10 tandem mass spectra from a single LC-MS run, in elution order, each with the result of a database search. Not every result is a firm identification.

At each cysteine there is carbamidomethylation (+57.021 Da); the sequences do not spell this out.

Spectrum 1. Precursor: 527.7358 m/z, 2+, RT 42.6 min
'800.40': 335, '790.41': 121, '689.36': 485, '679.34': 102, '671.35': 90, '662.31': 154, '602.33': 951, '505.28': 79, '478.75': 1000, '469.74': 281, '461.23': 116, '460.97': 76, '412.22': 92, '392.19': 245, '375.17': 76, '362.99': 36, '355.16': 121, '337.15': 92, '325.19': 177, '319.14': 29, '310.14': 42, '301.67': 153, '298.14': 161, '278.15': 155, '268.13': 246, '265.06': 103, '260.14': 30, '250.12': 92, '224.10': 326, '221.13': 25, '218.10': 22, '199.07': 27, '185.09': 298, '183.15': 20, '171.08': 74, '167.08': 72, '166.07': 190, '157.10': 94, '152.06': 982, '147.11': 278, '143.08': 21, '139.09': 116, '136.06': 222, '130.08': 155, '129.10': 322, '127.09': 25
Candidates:
1. S[+79.9663]PTSPLNMK, confident, 99%
Chemical formula: C41H72N11O17PS
Intensity explained: 61%
Bond coverage: 7 of 8
Organism: Homo sapiens
Precursor neutral mass: 1053.457 Da
Peak labels:
'800.40': 335 = n/a, '790.41': 121 = y7, '689.36': 485 = y6, '679.34': 102 = b7-H3PO4, '671.35': 90 = y6-H2O, '662.31': 154 = n/a, '602.33': 951 = y5, '505.28': 79 = y4, '478.75': 1000 = parent-H3PO4++, '469.74': 281 = n/a, '461.23': 116 = n/a, '460.97': 76 = n/a, '412.22': 92 = int(SPLN), '392.19': 245 = y3, '375.17': 76 = y3-NH3, '362.99': 36 = n/a, '355.16': 121 = b4-H3PO4, '337.15': 92 = n/a, '325.19': 177 = int(PLN), '319.14': 29 = n/a, '310.14': 42 = n/a, '301.67': 153 = y5++, '298.14': 161 = n/a, '278.15': 155 = y2, '268.13': 246 = b3-H3PO4, '265.06': 103 = b2, '260.14': 30 = y2-H2O, '250.12': 92 = n/a, '224.10': 326 = n/a, '221.13': 25 = n/a, '218.10': 22 = n/a, '199.07': 27 = n/a, '185.09': 298 = int(SP), '183.15': 20 = n/a, '171.08': 74 = n/a, '167.08': 72 = b2-H3PO4, '166.07': 190 = n/a, '157.10': 94 = int(SP-CO), '152.06': 982 = n/a, '147.11': 278 = y1, '143.08': 21 = n/a, '139.09': 116 = n/a, '136.06': 222 = n/a, '130.08': 155 = y1-NH3, '129.10': 322 = y1-H2O, '127.09': 25 = n/a

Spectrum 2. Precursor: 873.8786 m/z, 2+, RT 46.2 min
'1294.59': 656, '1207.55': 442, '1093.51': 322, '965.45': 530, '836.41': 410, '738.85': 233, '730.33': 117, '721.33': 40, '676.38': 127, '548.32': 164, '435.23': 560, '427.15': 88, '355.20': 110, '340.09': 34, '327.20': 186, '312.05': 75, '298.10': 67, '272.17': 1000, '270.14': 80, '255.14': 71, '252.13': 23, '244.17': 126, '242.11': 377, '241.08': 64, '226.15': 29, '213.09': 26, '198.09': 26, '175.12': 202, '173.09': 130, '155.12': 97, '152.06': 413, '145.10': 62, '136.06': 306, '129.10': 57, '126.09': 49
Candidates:
1. TAS[+79.9663]LSNQECQLYPR, confident, 99%
Chemical formula: C69H112N21O28PS
Intensity explained: 74%
Bond coverage: 12 of 13
Organism: Homo sapiens
Precursor neutral mass: 1745.743 Da
Peak labels:
'1294.59': 656 = y10, '1207.55': 442 = y9, '1093.51': 322 = y8, '965.45': 530 = y7, '836.41': 410 = y6, '738.85': 233 = y12-H3PO4++, '730.33': 117 = n/a, '721.33': 40 = n/a, '676.38': 127 = y5, '548.32': 164 = y4, '435.23': 560 = y3, '427.15': 88 = n/a, '355.20': 110 = b4-H3PO4, '340.09': 34 = b3, '327.20': 186 = n/a, '312.05': 75 = n/a, '298.10': 67 = n/a, '272.17': 1000 = y2, '270.14': 80 = n/a, '255.14': 71 = y2-NH3, '252.13': 23 = n/a, '244.17': 126 = n/a, '242.11': 377 = b3-H3PO4, '241.08': 64 = n/a, '226.15': 29 = n/a, '213.09': 26 = n/a, '198.09': 26 = n/a, '175.12': 202 = y1, '173.09': 130 = b2, '155.12': 97 = n/a, '152.06': 413 = n/a, '145.10': 62 = a2, '136.06': 306 = n/a, '129.10': 57 = n/a, '126.09': 49 = n/a

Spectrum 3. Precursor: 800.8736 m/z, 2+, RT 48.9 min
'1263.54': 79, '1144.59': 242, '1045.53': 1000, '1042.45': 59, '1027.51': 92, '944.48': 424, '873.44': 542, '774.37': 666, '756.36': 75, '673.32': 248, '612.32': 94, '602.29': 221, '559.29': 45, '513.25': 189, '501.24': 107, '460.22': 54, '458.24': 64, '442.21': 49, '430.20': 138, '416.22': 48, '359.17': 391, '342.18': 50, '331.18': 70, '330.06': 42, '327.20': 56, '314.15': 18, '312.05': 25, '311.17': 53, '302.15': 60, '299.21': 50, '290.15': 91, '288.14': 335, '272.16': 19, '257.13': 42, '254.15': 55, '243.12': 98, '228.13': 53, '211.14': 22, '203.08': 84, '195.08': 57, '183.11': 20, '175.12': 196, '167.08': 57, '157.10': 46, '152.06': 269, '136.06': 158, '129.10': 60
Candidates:
1. GVMAVTAVTATAAS[+79.9663]DR, tentative, 60%
2. GVMAVTAVTAT[+79.9663]AASDR, tentative, 40%
Organism: Homo sapiens
Precursor neutral mass: 1599.733 Da
Peak labels, assuming the first:
'1263.54': 79 = n/a, '1144.59': 242 = b13, '1045.53': 1000 = y11-H3PO4, '1042.45': 59 = y10, '1027.51': 92 = n/a, '944.48': 424 = y10-H3PO4, '873.44': 542 = y9-H3PO4, '774.37': 666 = y8-H3PO4, '756.36': 75 = n/a, '673.32': 248 = y7-H3PO4, '612.32': 94 = b7-H2O, '602.29': 221 = y6-H3PO4, '559.29': 45 = b6, '513.25': 189 = n/a, '501.24': 107 = y5-H3PO4, '460.22': 54 = n/a, '458.24': 64 = b5, '442.21': 49 = n/a, '430.20': 138 = y4-H3PO4, '416.22': 48 = n/a, '359.17': 391 = b4, '342.18': 50 = n/a, '331.18': 70 = a4, '330.06': 42 = n/a, '327.20': 56 = n/a, '314.15': 18 = n/a, '312.05': 25 = n/a, '311.17': 53 = n/a, '302.15': 60 = int(VMA), '299.21': 50 = n/a, '290.15': 91 = y2, '288.14': 335 = b3, '272.16': 19 = int(AVT), '257.13': 42 = n/a, '254.15': 55 = int(AVT-H2O), '243.12': 98 = n/a, '228.13': 53 = n/a, '211.14': 22 = n/a, '203.08': 84 = int(MA), '195.08': 57 = n/a, '183.11': 20 = n/a, '175.12': 196 = y1, '167.08': 57 = n/a, '157.10': 46 = b2, '152.06': 269 = n/a, '136.06': 158 = n/a, '129.10': 60 = a2

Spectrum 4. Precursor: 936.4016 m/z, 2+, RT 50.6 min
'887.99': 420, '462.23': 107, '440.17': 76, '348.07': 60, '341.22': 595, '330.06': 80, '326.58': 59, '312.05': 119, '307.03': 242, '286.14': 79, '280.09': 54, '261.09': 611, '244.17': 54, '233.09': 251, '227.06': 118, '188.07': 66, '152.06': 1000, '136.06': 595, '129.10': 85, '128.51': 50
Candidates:
1. MEIGDTLSTAEESS[+79.9663]PPK, doubtful, 30%
2. MEIGDTLS[+79.9663]TAEESSPPK, doubtful, 10%
3. MEIGDTLSTAEES[+79.9663]SPPK, doubtful, 5%
Precursor neutral mass: 1870.789 Da
Peak labels, assuming the first:
'887.99': 420 = n/a, '462.23': 107 = n/a, '440.17': 76 = n/a, '348.07': 60 = n/a, '341.22': 595 = y3, '330.06': 80 = n/a, '326.58': 59 = n/a, '312.05': 119 = n/a, '307.03': 242 = n/a, '286.14': 79 = int(IGD), '280.09': 54 = n/a, '261.09': 611 = b2, '244.17': 54 = y2, '233.09': 251 = a2, '227.06': 118 = n/a, '188.07': 66 = n/a, '152.06': 1000 = n/a, '136.06': 595 = n/a, '129.10': 85 = y1-H2O, '128.51': 50 = n/a

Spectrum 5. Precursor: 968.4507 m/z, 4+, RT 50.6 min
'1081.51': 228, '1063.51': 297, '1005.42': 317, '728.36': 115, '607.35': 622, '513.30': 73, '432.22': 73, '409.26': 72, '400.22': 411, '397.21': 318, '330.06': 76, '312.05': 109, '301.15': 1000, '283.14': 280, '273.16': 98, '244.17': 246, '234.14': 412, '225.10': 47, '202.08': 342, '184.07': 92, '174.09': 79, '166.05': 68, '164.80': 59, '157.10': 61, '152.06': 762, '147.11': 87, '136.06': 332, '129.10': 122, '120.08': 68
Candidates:
1. NSVVISNPHATMTQQGNLDSPSGSGVLSSGSSS[+79.9663]PLYSK, tentative, 60%
2. NSVVISNPHATMTQQGNLDSPSGSGVLSSGSS[+79.9663]SPLYSK, doubtful, 15%
3. NSVVISNPHATMTQQGNLDSPSGSGVLSSGS[+79.9663]SSPLYSK, doubtful, 15%
Organism: Homo sapiens
Precursor neutral mass: 3869.774 Da
Peak labels, assuming the first:
'1081.51': 228 = y11-H3PO4, '1063.51': 297 = n/a, '1005.42': 317 = y9, '728.36': 115 = n/a, '607.35': 622 = y5, '513.30': 73 = b5, '432.22': 73 = n/a, '409.26': 72 = n/a, '400.22': 411 = b4, '397.21': 318 = y3, '330.06': 76 = n/a, '312.05': 109 = n/a, '301.15': 1000 = b3, '283.14': 280 = b3-H2O, '273.16': 98 = a3, '244.17': 246 = n/a, '234.14': 412 = y2, '225.10': 47 = n/a, '202.08': 342 = b2, '184.07': 92 = b2-H2O, '174.09': 79 = a2, '166.05': 68 = n/a, '164.80': 59 = n/a, '157.10': 61 = int(GV), '152.06': 762 = n/a, '147.11': 87 = y1, '136.06': 332 = n/a, '129.10': 122 = y1-H2O, '120.08': 68 = n/a

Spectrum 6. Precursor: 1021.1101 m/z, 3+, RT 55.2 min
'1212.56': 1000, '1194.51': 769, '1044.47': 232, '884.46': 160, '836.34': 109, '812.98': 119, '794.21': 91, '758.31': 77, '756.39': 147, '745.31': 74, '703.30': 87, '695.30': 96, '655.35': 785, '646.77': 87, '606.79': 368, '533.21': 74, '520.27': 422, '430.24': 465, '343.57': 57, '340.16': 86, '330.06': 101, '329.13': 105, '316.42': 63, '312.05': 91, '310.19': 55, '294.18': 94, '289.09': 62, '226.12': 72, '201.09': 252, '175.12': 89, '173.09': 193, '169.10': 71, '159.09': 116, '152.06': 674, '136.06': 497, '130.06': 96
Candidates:
1. AELGS[+79.9663]WSSQEHLEWEPACQTPQPSAR, doubtful, 35%
2. AELGSWS[+79.9663]SQEHLEWEPACQTPQPSAR, doubtful, 30%
3. AELGSWSS[+79.9663]QEHLEWEPACQTPQPSAR, doubtful, 20%
Organism: Homo sapiens
Precursor neutral mass: 3060.308 Da
Peak labels, assuming the first:
'1212.56': 1000 = y11, '1194.51': 769 = b11-H3PO4, '1044.47': 232 = n/a, '884.46': 160 = y8, '836.34': 109 = n/a, '812.98': 119 = n/a, '794.21': 91 = n/a, '758.31': 77 = n/a, '756.39': 147 = y7, '745.31': 74 = n/a, '703.30': 87 = b12++, '695.30': 96 = n/a, '655.35': 785 = y6, '646.77': 87 = n/a, '606.79': 368 = y11++, '533.21': 74 = n/a, '520.27': 422 = n/a, '430.24': 465 = y4, '343.57': 57 = n/a, '340.16': 86 = n/a, '330.06': 101 = n/a, '329.13': 105 = int(PAC), '316.42': 63 = n/a, '312.05': 91 = n/a, '310.19': 55 = n/a, '294.18': 94 = n/a, '289.09': 62 = int(CQ), '226.12': 72 = int(PQ), '201.09': 252 = b2, '175.12': 89 = y1, '173.09': 193 = a2, '169.10': 71 = int(PA), '159.09': 116 = W immonium, '152.06': 674 = n/a, '136.06': 497 = n/a, '130.06': 96 = n/a

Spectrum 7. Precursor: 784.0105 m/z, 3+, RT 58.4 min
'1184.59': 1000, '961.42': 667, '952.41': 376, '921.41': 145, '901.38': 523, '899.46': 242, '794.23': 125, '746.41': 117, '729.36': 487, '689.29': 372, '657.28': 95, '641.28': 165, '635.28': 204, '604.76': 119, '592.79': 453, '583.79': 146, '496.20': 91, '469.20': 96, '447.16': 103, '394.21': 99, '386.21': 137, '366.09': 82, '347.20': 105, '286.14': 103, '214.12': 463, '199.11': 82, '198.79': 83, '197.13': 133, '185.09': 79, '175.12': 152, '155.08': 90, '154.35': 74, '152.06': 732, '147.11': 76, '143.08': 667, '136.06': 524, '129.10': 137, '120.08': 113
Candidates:
1. S[+79.9663]PNLPSMNNMPGMGINTQNPR, leaning, 80%
2. SPNLPS[+79.9663]MNNMPGMGINTQNPR, doubtful, 10%
Organism: Homo sapiens
Precursor neutral mass: 2349.010 Da
Peak labels, assuming the first:
'1184.59': 1000 = y11, '961.42': 667 = n/a, '952.41': 376 = n/a, '921.41': 145 = y17-NH3++, '901.38': 523 = n/a, '899.46': 242 = y8, '794.23': 125 = n/a, '746.41': 117 = n/a, '729.36': 487 = y6, '689.29': 372 = n/a, '657.28': 95 = n/a, '641.28': 165 = n/a, '635.28': 204 = n/a, '604.76': 119 = n/a, '592.79': 453 = y11++, '583.79': 146 = y11-H2O++, '496.20': 91 = n/a, '469.20': 96 = n/a, '447.16': 103 = int(SMNN), '394.21': 99 = b4-H3PO4, '386.21': 137 = y3, '366.09': 82 = n/a, '347.20': 105 = n/a, '286.14': 103 = n/a, '214.12': 463 = n/a, '199.11': 82 = n/a, '198.79': 83 = n/a, '197.13': 133 = n/a, '185.09': 79 = n/a, '175.12': 152 = y1, '155.08': 90 = n/a, '154.35': 74 = n/a, '152.06': 732 = n/a, '147.11': 76 = n/a, '143.08': 667 = n/a, '136.06': 524 = n/a, '129.10': 137 = n/a, '120.08': 113 = n/a

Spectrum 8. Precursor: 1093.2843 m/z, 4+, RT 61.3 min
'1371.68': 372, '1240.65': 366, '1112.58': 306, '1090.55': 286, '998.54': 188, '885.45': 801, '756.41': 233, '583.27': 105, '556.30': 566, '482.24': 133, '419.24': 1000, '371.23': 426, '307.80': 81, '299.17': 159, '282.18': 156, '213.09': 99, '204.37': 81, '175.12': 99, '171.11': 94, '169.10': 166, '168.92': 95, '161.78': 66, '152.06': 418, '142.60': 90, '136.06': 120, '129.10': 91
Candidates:
1. VAQNS[+79.9663]PSVENIQTSQAEQAKPLQEDILMQNIETVHPFR, leaning, 65%
2. VAQNSPSVENIQTS[+79.9663]QAEQAKPLQEDILMQNIETVHPFR, doubtful, 10%
3. VAQNSPS[+79.9663]VENIQTSQAEQAKPLQEDILMQNIETVHPFR, doubtful, 5%
4. VAQNSPSVENIQT[+79.9663]SQAEQAKPLQEDILMQNIETVHPFR, doubtful, 5%
Organism: Homo sapiens
Precursor neutral mass: 4369.108 Da
Peak labels, assuming the first:
'1371.68': 372 = y11, '1240.65': 366 = y10, '1112.58': 306 = y9, '1090.55': 286 = y18++, '998.54': 188 = y8, '885.45': 801 = y7, '756.41': 233 = y6, '583.27': 105 = int(PLQED), '556.30': 566 = y4, '482.24': 133 = b5-H3PO4, '419.24': 1000 = y3, '371.23': 426 = n/a, '307.80': 81 = n/a, '299.17': 159 = b3, '282.18': 156 = n/a, '213.09': 99 = n/a, '204.37': 81 = n/a, '175.12': 99 = y1, '171.11': 94 = b2, '169.10': 166 = n/a, '168.92': 95 = n/a, '161.78': 66 = n/a, '152.06': 418 = n/a, '142.60': 90 = n/a, '136.06': 120 = n/a, '129.10': 91 = n/a

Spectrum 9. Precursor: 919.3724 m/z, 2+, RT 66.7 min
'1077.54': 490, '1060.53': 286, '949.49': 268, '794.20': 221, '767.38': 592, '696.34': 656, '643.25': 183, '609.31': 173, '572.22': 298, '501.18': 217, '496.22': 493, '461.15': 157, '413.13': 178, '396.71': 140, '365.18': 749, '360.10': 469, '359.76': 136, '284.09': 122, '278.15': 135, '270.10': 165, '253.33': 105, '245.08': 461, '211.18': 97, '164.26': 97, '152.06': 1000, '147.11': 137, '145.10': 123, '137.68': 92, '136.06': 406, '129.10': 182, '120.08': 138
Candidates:
1. ATDEDMQS[+79.9663]LASLMSMK, confident, 99%
Chemical formula: C70H121N18O31PS3
Intensity explained: 59%
Bond coverage: 7 of 15
Organism: Homo sapiens
Precursor neutral mass: 1836.730 Da
Peak labels:
'1077.54': 490 = y10-H3PO4, '1060.53': 286 = n/a, '949.49': 268 = y9-H3PO4, '794.20': 221 = n/a, '767.38': 592 = y7, '696.34': 656 = y6, '643.25': 183 = n/a, '609.31': 173 = y5, '572.22': 298 = n/a, '501.18': 217 = n/a, '496.22': 493 = y4, '461.15': 157 = int(TDED), '413.13': 178 = n/a, '396.71': 140 = n/a, '365.18': 749 = y3, '360.10': 469 = int(DED), '359.76': 136 = n/a, '284.09': 122 = n/a, '278.15': 135 = y2, '270.10': 165 = b3-H2O, '253.33': 105 = n/a, '245.08': 461 = int(DE), '211.18': 97 = n/a, '164.26': 97 = n/a, '152.06': 1000 = n/a, '147.11': 137 = y1, '145.10': 123 = a2, '137.68': 92 = n/a, '136.06': 406 = n/a, '129.10': 182 = y1-H2O, '120.08': 138 = n/a

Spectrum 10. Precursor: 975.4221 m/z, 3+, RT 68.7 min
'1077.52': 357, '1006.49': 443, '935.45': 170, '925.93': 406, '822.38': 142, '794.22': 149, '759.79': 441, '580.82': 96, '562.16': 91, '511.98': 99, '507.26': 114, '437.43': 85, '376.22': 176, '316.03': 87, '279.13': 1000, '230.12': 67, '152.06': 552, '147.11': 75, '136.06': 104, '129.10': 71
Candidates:
1. SEPSS[+79.9663]PDHGSSTIEQDLAALDAEMTQK, tentative, 40%
2. S[+79.9663]EPSSPDHGSSTIEQDLAALDAEMTQK, doubtful, 10%
3. SEPS[+79.9663]SPDHGSSTIEQDLAALDAEMTQK, doubtful, 10%
4. SEPSSPDHGSS[+79.9663]TIEQDLAALDAEMTQK, doubtful, 10%
Precursor neutral mass: 2923.244 Da
Peak labels, assuming the first:
'1077.52': 357 = y10, '1006.49': 443 = y9, '935.45': 170 = y8, '925.93': 406 = n/a, '822.38': 142 = y7, '794.22': 149 = n/a, '759.79': 441 = n/a, '580.82': 96 = n/a, '562.16': 91 = n/a, '511.98': 99 = n/a, '507.26': 114 = y4, '437.43': 85 = n/a, '376.22': 176 = y3, '316.03': 87 = n/a, '279.13': 1000 = n/a, '230.12': 67 = n/a, '152.06': 552 = n/a, '147.11': 75 = y1, '136.06': 104 = n/a, '129.10': 71 = y1-H2O

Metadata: Sample from Homo sapiens. Conditions of this sample: material: cancer cell line. Proteolytic enzyme: trypsin. The instrument was Q Exactive Plus.